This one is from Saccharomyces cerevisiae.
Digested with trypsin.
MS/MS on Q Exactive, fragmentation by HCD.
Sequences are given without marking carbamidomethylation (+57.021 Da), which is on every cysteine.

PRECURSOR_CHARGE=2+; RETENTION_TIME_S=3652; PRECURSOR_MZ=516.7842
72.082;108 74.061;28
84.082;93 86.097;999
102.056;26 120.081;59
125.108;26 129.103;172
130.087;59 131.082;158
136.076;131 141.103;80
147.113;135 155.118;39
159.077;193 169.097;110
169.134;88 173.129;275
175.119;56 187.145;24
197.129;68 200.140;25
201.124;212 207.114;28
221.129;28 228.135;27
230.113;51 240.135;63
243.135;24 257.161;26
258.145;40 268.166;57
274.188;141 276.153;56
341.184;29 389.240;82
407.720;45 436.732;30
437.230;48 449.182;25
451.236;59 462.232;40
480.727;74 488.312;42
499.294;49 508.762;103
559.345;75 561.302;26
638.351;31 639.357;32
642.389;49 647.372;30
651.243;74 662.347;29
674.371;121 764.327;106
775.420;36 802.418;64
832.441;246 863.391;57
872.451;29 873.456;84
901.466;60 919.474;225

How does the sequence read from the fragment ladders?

The precursor at m/z 516.7842, charge 2+, has a neutral mass of 1031.554 Da.

With water plus a proton (19.018) as the starting point, the y ladder from the C-terminus reads:
y1 147.113: +128.095 = K
y2 276.153: +129.040 = E
y3 389.240: +113.087 = L/I
y4 488.312: +99.072 = V
y5 559.345: +71.033 = A
y6 674.371: +115.026 = possibly D
y7 775.420: +101.049 = T
y8 832.441: +57.021 = G
y9 919.474: +87.033 = S
Spacing between the final y ion and MH+: 113.09 = L/I

b ladder (N-terminus first), start = proton (1.007):
b2 201.124: +200.117 = a mass that would fit L/I + S, or T + V
b3 258.145: +57.021 = G

These steps get as far as LSGT[115.026 Da]AVLEK, leaving the gaps open. Read L as L or I.

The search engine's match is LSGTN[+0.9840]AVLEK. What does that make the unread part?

Gap 115.026 -> N[+0.9840] (115.027)
Total: 1031.550 Da calculated, 1031.554 Da from the precursor.

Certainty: firm, 99%
Interpreted peaks: 86.097 = Imm-L/I, 173.129 = a2, 832.441 = y8, 919.474 = y9, 201.124 = b2, 159.077 = int GT, 129.103 = y1-H2O, 131.082 = int GT-CO, 147.113 = y1, 674.371 = y6, 72.082 = Imm-V, 84.082 = Imm-K-NH3, 389.240 = y3, 559.345 = y5, 240.135 = b3-H2O, 901.466 = y9-H2O, 451.236 = y9-H2O²⁺, 130.087 = y1-NH3, 276.153 = y2, 407.720 = y8-H2O²⁺, 488.312 = y4, 258.145 = b3, 775.420 = y7, 341.184 = b4-H2O, 74.061 = Imm-T, 102.056 = Imm-E, 243.135 = int LE